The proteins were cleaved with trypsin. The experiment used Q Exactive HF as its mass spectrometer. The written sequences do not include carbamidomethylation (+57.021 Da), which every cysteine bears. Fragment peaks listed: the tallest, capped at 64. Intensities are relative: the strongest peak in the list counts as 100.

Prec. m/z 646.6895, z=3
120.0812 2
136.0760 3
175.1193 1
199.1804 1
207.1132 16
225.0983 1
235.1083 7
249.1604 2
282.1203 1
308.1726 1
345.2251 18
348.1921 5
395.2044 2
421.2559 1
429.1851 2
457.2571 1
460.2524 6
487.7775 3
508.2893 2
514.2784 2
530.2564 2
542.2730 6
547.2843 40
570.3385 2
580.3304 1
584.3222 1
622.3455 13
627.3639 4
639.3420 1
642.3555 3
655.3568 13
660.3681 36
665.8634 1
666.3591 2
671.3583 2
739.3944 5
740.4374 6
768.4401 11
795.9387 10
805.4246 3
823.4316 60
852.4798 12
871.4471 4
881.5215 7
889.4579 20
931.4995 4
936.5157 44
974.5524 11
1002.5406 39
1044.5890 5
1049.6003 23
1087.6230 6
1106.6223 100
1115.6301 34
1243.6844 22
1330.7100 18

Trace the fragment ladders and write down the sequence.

The precursor's neutral mass is 1937.047 Da, given m/z 646.6895 and charge 3+.

In the y series, reading runs from the C-terminus and begins at water plus a proton (19.018):
y1 175.1193: +156.1015 = R
y3 345.2251: +170.1058 = a gap that could be A + V, or G + L/I
y4 460.2524: +115.0273 = D
y5 547.2843: +87.0319 = S
y6 660.3681: +113.0838 = L/I
y7 823.4316: +163.0635 = Y
y8 936.5157: +113.0841 = L/I
y9 1049.6003: +113.0846 = L/I
y10 1106.6223: +57.0220 = G
y11 1243.6844: +137.0621 = H
y12 1330.7100: +87.0256 = S
Gap between the last y ion and the whole peptide (MH+): 607.34 = a stretch that the mass alone does not identify

From the N-terminus, the b series, with one proton (1.007) as its origin:
b2 235.1083: +234.1010 = a gap that could be A + Y, or F + S, or H + P
b3 348.1921: +113.0838 = L/I
b? 889.4579: +541.2658 = a stretch that the mass alone does not identify
b? 1002.5406: +113.0827 = L/I
b? 1115.6301: +113.0895 = L/I

From b 348.1921, y 1330.7100 and the neutral mass: 260.16 = a gap that could be F + L/I

Reading, N- to C-terminus: (234.1010 Da)L(260.16 Da)SHGLLYLSD(170.1058 Da)R (unresolved stretches are given as masses). I and L are not distinguished.

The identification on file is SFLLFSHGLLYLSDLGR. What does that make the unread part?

The gap of 234.1010 is SF, calculated 234.100.
The gap of 260.16 is LF, calculated 260.152.
The gap of 170.1058 is LG, calculated 170.106.
The peptide's calculated mass is 1937.041 Da.

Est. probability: 99%
Peak annotations:
1106.6223 → y10+
823.4316 → y7+
936.5157 → y8+
547.2843 → y5+
1002.5406 → b9+
660.3681 → y6+
1115.6301 → b10+
1049.6003 → y9+
1243.6844 → y11+
889.4579 → b8+
1330.7100 → y12+
345.2251 → y3+
207.1132 → a2+
622.3455 → y11++
852.4798 → y15++
974.5524 → a9+
795.9387 → y14++
235.1083 → b2+
460.2524 → y4+
739.3944 → y13++
348.1921 → b3+
871.4471 → b8-H2O+
136.0760 → immonium Y
642.3555 → y6-H2O+
805.4246 → y7-H2O+
395.2044 → int(SHGL)
120.0812 → immonium F
530.2564 → y5-NH3+
665.8634 → y12++
421.2559 → int(HGLL)
225.0983 → int(SH)
282.1203 → int(SHG)
175.1193 → y1+
308.1726 → int(HGL)